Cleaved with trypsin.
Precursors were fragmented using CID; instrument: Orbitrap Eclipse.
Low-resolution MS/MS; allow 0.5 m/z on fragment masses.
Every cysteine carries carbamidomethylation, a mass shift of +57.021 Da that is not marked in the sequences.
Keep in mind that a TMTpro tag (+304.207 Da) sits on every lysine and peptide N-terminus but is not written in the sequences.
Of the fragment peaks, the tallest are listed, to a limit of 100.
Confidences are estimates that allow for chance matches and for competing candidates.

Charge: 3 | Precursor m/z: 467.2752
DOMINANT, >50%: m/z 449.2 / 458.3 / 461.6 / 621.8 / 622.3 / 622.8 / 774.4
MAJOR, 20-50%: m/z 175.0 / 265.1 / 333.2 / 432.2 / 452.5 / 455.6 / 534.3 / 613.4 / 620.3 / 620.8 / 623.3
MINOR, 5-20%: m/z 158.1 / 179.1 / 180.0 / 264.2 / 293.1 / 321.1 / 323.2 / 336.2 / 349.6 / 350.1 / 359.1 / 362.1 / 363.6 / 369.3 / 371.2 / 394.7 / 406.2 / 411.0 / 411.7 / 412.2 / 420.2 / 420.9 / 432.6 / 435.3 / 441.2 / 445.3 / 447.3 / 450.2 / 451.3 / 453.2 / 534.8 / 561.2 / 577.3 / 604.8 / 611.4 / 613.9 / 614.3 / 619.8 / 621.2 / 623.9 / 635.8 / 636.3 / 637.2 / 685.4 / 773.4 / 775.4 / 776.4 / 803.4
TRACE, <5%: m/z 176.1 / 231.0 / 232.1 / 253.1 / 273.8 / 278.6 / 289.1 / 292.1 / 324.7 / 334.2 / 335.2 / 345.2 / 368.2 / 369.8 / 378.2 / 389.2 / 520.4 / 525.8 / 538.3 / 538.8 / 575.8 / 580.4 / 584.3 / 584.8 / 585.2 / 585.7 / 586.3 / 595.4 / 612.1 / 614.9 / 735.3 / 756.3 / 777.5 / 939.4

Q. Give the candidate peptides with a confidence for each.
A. RLAGHVETGR
Chance of being right: 98%

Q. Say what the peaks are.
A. 175.0 [y1]; 323.2 [b3++]; 333.2 [y3]; 350.1 [y6++]; 378.2 [y7++]; 420.2 [b5++]; 445.3 [y4-NH3]; 461.6 [parent-H2O+++]; 534.3 [b7++]; 561.2 [y5]; 584.8 [b8++]; 613.4 [b9++]; 685.4 [b4-NH3]; 939.4 [y9]

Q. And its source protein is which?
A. phospholipase C (KY5_7016, A0A291QKM9), residues 665 to 674.